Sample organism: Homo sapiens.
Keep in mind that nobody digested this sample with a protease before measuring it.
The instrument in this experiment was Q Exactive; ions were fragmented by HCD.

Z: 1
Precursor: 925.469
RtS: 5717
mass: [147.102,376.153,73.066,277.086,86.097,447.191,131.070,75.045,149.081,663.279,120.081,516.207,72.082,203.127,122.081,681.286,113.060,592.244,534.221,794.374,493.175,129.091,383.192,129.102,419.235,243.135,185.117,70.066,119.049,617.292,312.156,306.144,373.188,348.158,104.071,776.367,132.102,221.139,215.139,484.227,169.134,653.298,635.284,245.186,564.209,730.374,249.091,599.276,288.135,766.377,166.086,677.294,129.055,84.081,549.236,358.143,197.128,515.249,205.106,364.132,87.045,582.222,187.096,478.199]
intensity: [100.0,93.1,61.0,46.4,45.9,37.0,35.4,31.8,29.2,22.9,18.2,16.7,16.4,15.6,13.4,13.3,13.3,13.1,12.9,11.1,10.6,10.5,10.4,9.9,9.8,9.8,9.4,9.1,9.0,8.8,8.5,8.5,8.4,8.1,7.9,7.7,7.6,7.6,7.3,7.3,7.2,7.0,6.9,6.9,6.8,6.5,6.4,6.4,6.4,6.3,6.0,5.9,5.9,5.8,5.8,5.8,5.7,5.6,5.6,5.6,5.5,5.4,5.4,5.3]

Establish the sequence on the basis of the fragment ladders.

The neutral mass calculated from the precursor m/z 925.469 and charge 1+ is 924.462 Da.

In the b series, reading runs from the N-terminus and begins at a proton (1.007):
b2 277.086: +276.079 = possibly E + M(+15.99) (order not shown)
b3 376.153: +99.067 = V
b4 447.191: +71.038 = A
b5 534.221: +87.030 = S
b6 681.286: +147.065 = F
b7 794.374: +113.088 = L/I
Gap between the last b ion and the whole peptide (MH+, less water): 113.08 = L/I

Reading, N- to C-terminus: {276.079}VASFLL (unresolved stretches are given as masses). L = Leu or Ile.

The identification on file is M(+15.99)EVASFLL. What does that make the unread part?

The gap of 276.079 is M(+15.99)E, calculated 276.078.
Total: 924.463 Da calculated, 924.462 Da from the precursor.

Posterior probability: 0.99
Fragment annotation: b3 (376.153), b2 (277.086), immonium L/I (86.097), b4 (447.191), b6-18 (663.279), immonium F (120.081), b5-18 (516.207), immonium V (72.082), b6 (681.286), b5 (534.221), b7 (794.374), b4-64 (383.192), b6-64 (617.292), b3-64 (312.156), internal-ASF (306.144), a3 (348.158), b7-18 (776.367), y1 (132.102), a6 (653.298), y2 (245.186), b7-64 (730.374), a2 (249.091), internal-ASF-18 (288.135), a7 (766.377)